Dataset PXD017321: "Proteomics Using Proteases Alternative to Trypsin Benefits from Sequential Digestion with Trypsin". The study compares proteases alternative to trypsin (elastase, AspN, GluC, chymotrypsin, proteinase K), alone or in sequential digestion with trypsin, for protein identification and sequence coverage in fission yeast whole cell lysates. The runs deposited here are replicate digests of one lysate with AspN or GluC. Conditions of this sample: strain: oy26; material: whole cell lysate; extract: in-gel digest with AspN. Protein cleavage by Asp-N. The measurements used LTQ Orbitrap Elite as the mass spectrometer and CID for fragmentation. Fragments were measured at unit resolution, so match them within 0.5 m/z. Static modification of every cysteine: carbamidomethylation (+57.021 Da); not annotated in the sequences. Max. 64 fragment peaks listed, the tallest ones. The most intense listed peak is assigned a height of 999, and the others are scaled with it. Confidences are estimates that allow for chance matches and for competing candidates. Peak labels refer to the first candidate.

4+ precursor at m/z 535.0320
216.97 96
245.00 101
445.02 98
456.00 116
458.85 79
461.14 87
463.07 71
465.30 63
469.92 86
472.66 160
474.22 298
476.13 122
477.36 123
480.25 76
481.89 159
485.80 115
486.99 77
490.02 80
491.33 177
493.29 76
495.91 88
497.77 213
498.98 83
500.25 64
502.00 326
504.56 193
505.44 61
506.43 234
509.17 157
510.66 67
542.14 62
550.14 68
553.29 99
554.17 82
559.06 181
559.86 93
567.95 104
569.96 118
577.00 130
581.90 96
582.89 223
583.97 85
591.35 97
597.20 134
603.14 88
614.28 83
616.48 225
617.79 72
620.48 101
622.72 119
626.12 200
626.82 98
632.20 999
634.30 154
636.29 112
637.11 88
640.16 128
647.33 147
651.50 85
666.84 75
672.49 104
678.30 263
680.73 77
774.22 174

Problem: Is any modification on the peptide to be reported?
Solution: No modifications to list.

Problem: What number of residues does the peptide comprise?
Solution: A total of 19 residues.

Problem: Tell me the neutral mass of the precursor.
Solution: 2136.099 Da [(m/z − 1.00728) × 4].

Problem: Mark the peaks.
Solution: 477.36 y4+, 647.33 y6+, 245.00 b2+, 463.07 b4+, 591.35 b5+, 495.91 b9++, 616.48 b11++, 774.22 y14++ or b14++

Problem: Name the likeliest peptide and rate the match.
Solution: DEFAKGSVRIKQMGLKENS
Reliability: 99%
Other possibilities: none close

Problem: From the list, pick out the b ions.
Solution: b2, b4, b5, b9 and b11.

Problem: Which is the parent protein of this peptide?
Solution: Histidine--tRNA ligase, mitochondrial (hts1, O43011), residues 523 to 541.